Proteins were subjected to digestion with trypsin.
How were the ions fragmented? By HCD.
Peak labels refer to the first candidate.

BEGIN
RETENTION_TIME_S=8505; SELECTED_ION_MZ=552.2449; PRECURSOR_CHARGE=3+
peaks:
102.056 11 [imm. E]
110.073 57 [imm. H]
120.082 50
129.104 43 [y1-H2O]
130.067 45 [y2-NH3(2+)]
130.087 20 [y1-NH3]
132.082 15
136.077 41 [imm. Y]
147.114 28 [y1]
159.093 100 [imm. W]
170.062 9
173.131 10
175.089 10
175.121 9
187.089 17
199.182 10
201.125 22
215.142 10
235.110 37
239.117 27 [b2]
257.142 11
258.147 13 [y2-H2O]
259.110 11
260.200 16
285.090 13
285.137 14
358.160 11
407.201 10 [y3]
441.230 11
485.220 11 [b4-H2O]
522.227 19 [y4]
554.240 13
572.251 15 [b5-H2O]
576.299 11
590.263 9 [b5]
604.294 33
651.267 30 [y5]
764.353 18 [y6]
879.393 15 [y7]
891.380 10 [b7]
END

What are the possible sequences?
1. HTYTSWDLEDMEK | 99%

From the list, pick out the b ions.
b2, b5 and b7.

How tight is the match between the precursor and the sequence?
Error in ppm: +8.9 (calculated m/z 552.2400).